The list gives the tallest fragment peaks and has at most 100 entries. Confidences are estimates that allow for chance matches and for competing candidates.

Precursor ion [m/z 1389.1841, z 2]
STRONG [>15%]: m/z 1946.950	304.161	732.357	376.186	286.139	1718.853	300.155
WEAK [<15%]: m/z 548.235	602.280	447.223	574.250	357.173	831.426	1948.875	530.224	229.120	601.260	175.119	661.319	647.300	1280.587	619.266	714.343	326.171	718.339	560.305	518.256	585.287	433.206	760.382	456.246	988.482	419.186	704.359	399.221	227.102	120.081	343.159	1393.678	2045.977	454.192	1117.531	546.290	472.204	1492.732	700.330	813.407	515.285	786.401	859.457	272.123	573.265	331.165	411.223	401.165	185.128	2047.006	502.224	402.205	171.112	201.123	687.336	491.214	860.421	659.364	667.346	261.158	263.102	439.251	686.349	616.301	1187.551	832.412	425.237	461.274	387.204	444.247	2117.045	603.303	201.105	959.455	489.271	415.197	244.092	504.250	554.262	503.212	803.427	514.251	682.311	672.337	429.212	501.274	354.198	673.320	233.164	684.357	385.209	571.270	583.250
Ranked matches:
#1 GDLFDLAVPMPEVLYEEVLEVDER, probability 0.99
Formula: C125H193N27O42S | Precursor mass error: +0.7 ppm | Intensity explained: 67% | Cleavages seen: 19 of 23 | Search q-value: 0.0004 | Protein's organism: Homo sapiens | Neutral mass: 2776.354 Da | Order not fixed by the main ion series: G1-L3, P9-M10, P11-E12
Interpreted peaks: 120.081 -> immonium F, 171.112 -> AV internal, 175.119 -> y(1), 185.128 -> LA internal, 201.123 -> DL-CO internal, 227.102 -> PE internal, 229.120 -> DL internal, 233.164 -> LF-CO internal, 261.158 -> LF internal, 263.102 -> FD internal, 286.139 -> b(3), 300.155 -> DLA internal, 304.161 -> y(2), 326.171 -> PEV internal, 376.186 -> DLF internal, 399.221 -> DLAV internal, 415.197 -> b(4)-H2O, 419.186 -> y(3), 433.206 -> b(4), 439.251 -> PEVL internal, 447.223 -> FDLA internal, 489.271 -> LFDL internal, 491.214 -> DLFD internal, 518.256 -> y(4), 530.224 -> b(5)-H2O, 548.235 -> b(5), 554.262 -> PMPEV internal, 647.300 -> y(5), 661.319 -> b(6), 667.346 -> PMPEVL internal, 704.359 -> a(7), 714.343 -> b(7)-H2O, 732.357 -> b(7), 760.382 -> y(6), 803.427 -> a(8), 813.407 -> b(8)-H2O, 831.426 -> b(8), 859.457 -> y(7), 988.482 -> y(8), 1117.531 -> y(9), 1280.587 -> y(10), 1393.678 -> y(11), 1492.732 -> y(12), 1718.853 -> y(14), 1946.950 -> y(16), 2045.977 -> y(17), 2117.045 -> y(18)

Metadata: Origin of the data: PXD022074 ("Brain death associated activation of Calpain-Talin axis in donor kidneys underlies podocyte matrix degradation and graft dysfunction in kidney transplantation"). The sample derives from Homo sapiens. Sample details: run type: fraction series; material: kidney cortex biopsy, pooled; fraction: gel slice 06. Peptides were produced with trypsin as the protease. Mass spectrometer: Q Exactive HF.